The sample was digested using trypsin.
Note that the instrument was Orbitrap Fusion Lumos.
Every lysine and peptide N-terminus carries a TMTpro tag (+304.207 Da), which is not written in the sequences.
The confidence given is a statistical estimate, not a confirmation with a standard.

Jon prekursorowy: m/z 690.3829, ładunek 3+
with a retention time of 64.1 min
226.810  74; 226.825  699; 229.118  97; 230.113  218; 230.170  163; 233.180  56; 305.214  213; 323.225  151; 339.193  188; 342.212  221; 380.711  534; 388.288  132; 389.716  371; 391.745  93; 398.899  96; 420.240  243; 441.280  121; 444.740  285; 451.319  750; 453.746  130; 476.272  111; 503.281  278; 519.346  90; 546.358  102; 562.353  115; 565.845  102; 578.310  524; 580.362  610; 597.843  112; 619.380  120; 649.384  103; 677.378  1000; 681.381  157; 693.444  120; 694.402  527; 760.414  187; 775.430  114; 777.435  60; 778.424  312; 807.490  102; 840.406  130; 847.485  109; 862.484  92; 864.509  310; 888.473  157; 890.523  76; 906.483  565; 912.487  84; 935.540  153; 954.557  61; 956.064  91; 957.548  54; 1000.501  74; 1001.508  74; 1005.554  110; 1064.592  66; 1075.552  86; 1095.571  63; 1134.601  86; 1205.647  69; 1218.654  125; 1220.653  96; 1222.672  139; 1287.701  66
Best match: N[+0.9840]SAVTQVEAGLNEK
Confidence: 0.99
Mods: deamidation on N1; Theoretical neutral mass: 2068.1297 Da; Matched intensity: 54%; Bond coverage: 12 of 13; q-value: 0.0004; Source protein: Putative Zn-dependent protease (tldD, Q6MPA1); Residues: 136-149; Species: Bdellovibrio bacteriovorus
Annotation:
677.378 → b4
451.319 → y1
580.362 → y2
906.483 → b6
694.402 → y3
578.310 → b3
778.424 → b5
864.509 → y5
420.240 → b1
230.113 → int(TQ)
305.214 → whole tag
339.193 → y3-17^2+
760.414 → b5-18
888.473 → b6-18
935.540 → y6
562.353 → y2-18
1005.554 → b7
847.485 → y5-17
649.384 → a4
807.490 → y4
229.118 → int(VE)
1134.601 → b8
1205.647 → b9
1064.592 → y7